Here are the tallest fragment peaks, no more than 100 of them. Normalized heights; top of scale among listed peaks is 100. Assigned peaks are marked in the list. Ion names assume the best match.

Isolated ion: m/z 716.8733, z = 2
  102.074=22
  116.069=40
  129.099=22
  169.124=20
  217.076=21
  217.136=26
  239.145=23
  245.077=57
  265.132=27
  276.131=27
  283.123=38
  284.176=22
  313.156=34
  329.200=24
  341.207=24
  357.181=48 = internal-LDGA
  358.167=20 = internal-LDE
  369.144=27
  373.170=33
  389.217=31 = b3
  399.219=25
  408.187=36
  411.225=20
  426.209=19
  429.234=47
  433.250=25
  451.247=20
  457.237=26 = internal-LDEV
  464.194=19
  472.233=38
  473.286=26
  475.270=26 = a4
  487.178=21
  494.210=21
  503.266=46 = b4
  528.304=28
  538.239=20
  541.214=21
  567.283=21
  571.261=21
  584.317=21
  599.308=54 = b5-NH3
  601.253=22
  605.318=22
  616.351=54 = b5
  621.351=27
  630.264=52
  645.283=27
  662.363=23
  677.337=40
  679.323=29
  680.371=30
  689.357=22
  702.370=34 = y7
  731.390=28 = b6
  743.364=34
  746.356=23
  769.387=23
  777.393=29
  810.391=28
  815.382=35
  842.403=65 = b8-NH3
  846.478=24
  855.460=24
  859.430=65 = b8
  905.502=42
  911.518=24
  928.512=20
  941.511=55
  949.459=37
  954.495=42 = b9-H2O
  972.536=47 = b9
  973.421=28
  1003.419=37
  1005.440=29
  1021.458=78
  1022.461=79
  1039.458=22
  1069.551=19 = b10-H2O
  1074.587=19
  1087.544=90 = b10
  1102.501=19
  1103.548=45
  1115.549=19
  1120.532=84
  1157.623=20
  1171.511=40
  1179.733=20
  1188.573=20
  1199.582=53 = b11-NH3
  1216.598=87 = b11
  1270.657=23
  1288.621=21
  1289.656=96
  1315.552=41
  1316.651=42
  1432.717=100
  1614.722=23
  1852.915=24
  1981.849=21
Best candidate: IFQNLDGALDEVV 0.99
Modified residues: none
Chemical formula: C64H101N15O22
Theoretical neutral mass: 1431.7246 Da
Precursor mass error: +5.2 ppm
Explained intensity: 24%
Bond coverage: 8 of 12
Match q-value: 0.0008
Protein match: Procollagen-lysine,2-oxoglutarate 5-dioxygenase 1 (PLOD1, Q02809)
Location: 206-218
Order not fixed by the main ion series: I1-Q3, G7-A8

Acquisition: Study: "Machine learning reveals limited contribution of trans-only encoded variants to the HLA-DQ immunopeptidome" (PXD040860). The sample is from Homo sapiens. Experimental condition: run type: fraction series; strain: IHW09063; material: HLA-homozygous B lymphoblastoid cells; medium: RPMI with 15% fetal bovine serum and sodium pyruvate; extract: HLA-DQ-bound peptides (SPVL3 antibody affinity eluate); fraction: RP-HPLC fraction 25. Prep note: protease digestion skipped. Instrument of acquisition: TripleTOF 5600.